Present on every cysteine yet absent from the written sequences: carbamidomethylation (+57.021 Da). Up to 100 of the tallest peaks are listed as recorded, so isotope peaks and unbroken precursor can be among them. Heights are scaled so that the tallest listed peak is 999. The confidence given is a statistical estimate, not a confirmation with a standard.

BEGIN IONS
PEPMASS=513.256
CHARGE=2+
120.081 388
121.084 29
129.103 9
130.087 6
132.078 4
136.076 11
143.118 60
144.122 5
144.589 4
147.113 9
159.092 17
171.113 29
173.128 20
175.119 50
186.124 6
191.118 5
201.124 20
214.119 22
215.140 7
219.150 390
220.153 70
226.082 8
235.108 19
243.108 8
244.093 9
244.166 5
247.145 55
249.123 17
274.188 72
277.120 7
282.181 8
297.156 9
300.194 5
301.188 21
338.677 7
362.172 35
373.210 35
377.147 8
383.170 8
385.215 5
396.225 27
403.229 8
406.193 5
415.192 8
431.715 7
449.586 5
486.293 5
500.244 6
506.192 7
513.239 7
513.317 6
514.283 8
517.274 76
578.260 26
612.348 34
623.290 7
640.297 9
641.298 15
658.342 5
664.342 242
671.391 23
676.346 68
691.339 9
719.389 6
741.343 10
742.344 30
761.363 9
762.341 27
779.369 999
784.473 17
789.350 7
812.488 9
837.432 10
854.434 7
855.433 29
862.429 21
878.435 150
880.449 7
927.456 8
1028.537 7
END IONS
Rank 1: FVDFNEVR
Conf.: confident, 99%
Calculated mass: 1024.4978 Da
Backbone bonds with an ion: 7 of 7
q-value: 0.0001
Observed mass: 1024.497 Da
Ion assignments:
| m/z | ion |
|---|---|
| 175.119 | y1 |
| 274.188 | y2 |
| 403.229 | y3 |
| 517.274 | y4 |
| 664.342 | y5 |
| 779.369 | y6 |
| 878.435 | y7 |
| 247.145 | b2 |
| 362.172 | b3 |
| 623.290 | b5 |
| 500.244 | y4-NH3 |
| 761.363 | y6-H2O |
| 762.341 | y6-NH3 |
| 219.150 | a2 |
| 226.082 | internal NE-H2O |
| 244.093 | internal NE |
| 377.147 | internal DFN |
| 506.192 | internal DFNE |
| 120.081 | F immonium |
| 121.084 | F immonium isotope |
| 220.153 | a2 isotope |

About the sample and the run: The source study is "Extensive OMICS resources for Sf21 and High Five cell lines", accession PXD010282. Species listed for the study: Spodoptera frugiperda and Trichoplusia ni. Sample details: strain: High Five; material: cells; extract: tryptic peptides, high pH reversed-phase prefractionated; method: MaxQuant Andromeda peak list, HCD FTMS. Digest: trypsin. Processing: isotope clusters collapsed and converted to charge 1; other peaks left as measured.